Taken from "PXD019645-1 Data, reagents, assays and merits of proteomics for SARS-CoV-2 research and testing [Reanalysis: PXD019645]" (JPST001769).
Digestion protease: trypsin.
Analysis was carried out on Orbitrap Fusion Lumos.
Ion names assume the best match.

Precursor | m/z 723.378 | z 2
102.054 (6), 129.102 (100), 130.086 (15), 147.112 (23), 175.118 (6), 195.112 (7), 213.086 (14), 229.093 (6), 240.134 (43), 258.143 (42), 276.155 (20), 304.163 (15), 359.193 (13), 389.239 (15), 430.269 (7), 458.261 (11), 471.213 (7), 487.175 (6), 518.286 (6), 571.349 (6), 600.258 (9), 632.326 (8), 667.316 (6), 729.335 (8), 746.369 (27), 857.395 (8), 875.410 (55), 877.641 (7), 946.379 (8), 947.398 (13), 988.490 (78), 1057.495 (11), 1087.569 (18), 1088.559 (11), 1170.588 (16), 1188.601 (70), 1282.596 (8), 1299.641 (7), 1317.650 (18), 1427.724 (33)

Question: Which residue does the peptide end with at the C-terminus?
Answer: Lysine, i.e. K.

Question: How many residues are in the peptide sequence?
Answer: It contains 12 residues.

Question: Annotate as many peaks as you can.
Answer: [(147.112, "y1 +K"), (276.155, "y2 +E"), (389.239, "y3 +L"), (518.286, "y4 +E"), (632.326, "y5 +N"), (746.369, "y6 +N"), (875.410, "y7 +E"), (988.490, "y8 +L"), (1087.569, "y9 +V"), (1188.601, "y10 +T"), (1317.650, "y11 +E"), (258.143, "b2 +KE"), (359.193, "b3 +T"), (458.261, "b4 +V"), (571.349, "b5 +L"), (1057.495, "b9"), (1170.588, "b10 +L"), (1299.641, "b11 +E"), (129.102, "y1-H2O"), (130.086, "y1-NH3"), (729.335, "y6-NH3"), (857.395, "y7-H2O"), (240.134, "b2-H2O"), (1282.596, "b11-NH3"), (430.269, "a4"), (229.093, "internal NN"), (487.175, "internal ENNE"), (102.054, "immonium E")]

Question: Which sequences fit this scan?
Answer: KETVLENNELEK, probability 0.99

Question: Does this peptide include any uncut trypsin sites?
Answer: Yes, 1; the enzyme did not cut after K1.

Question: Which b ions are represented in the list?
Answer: b2, b3, b4, b5, b9, b10 and b11.